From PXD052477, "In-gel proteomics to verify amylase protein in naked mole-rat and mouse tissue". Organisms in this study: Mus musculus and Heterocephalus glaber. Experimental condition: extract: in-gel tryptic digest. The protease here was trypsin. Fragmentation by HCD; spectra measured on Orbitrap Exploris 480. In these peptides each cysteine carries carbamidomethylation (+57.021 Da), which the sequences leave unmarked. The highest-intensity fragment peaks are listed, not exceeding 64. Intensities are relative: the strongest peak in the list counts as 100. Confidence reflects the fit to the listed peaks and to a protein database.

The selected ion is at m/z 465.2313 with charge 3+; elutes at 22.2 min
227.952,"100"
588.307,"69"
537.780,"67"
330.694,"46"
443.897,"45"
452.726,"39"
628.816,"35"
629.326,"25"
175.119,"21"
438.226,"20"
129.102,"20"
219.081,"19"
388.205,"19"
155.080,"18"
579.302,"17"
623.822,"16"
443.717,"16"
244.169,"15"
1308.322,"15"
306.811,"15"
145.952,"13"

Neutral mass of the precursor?
1392.672 Da, where the mass equals 3 times (m/z − 1.00728).

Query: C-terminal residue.
R, that is, arginine.

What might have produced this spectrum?
M(+15.99)ATGIEDSELRR (0.99)

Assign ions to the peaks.
175.119 is y1 | 330.694 is y5++ | 388.205 is y6++ | 452.726 is y7++ | 537.780 is y9++ | 588.307 is y10++ | 623.822 is y11++ | 219.081 is b2 | 443.717 is y7-H2O++ | 579.302 is y10-H2O++ | 155.080 is b2-CH4SO | 443.897 is parent-CH4SO+++